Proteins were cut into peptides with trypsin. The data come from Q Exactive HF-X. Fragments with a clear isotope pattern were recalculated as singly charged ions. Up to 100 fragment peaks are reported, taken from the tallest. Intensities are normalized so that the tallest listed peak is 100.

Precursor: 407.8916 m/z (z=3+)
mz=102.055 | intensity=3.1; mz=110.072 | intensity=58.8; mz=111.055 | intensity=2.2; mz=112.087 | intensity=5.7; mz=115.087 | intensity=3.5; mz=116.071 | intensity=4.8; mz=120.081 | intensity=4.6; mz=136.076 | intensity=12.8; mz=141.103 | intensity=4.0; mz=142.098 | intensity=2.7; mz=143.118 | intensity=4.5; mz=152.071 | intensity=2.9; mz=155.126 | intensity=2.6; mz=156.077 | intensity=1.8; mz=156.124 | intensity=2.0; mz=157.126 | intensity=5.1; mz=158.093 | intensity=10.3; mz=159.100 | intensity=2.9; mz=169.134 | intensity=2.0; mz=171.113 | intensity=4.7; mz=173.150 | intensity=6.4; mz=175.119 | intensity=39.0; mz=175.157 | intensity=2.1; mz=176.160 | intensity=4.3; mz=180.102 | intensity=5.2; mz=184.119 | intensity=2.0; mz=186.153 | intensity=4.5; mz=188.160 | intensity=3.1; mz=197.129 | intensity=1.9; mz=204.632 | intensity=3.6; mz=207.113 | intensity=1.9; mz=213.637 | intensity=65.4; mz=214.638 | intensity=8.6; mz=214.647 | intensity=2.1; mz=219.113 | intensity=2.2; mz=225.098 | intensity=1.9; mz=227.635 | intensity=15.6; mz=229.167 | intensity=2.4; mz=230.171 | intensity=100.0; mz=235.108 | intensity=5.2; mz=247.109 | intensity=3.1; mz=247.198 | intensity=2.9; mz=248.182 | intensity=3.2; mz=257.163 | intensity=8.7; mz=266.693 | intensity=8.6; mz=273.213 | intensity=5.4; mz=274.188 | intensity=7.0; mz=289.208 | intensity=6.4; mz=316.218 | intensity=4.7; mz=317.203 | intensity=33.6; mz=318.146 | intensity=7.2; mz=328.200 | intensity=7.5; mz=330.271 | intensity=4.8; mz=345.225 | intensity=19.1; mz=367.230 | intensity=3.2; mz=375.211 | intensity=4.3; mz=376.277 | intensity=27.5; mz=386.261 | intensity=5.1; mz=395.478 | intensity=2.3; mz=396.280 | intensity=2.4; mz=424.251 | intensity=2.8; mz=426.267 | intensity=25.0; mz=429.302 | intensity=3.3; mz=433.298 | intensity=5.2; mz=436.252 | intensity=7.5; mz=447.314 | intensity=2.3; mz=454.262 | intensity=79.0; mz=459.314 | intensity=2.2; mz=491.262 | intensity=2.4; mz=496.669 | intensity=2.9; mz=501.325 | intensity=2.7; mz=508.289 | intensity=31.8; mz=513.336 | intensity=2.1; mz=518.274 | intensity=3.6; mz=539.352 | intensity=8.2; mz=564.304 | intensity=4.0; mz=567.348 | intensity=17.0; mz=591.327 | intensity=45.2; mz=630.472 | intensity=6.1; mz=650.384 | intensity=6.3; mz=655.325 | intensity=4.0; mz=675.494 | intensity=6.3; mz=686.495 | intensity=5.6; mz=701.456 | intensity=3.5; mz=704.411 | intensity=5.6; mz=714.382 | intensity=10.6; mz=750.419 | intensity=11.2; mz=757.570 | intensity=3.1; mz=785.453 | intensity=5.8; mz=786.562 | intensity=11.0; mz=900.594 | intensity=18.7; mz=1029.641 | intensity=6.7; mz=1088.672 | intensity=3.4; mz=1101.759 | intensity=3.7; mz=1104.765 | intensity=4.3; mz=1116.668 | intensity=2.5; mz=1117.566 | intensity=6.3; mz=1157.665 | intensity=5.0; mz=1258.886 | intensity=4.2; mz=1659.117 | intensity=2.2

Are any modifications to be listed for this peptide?
Yes. On the peptide: a TMT 6/10/11-plex tag on the N-terminus and oxidation on M4.

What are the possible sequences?
1. (+229.16)-SHLM(+15.99)YAVR (firm)

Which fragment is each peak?
ion	m/z
y1	175.119
y2	274.188
y3	345.225
y4	508.289
y5	655.325
y5(3+)	219.113
b1	317.203
b2	454.262
b2(2+)	227.635
b3	567.348
b4	714.382
y1-17	158.093
y2-17	257.163
y3-17	328.200
y4-17	491.262
y5-64	591.327
y6-64	704.411
b2-18	436.252
b4-64	650.384
a1	289.208
a2	426.267
a3	539.352
AV-28 internal	143.118
AV internal	171.113
YA-28 internal	207.113
YA internal	235.108
imm. H	110.072
imm. R-17	112.087
imm. Y	136.076
intact tag	230.171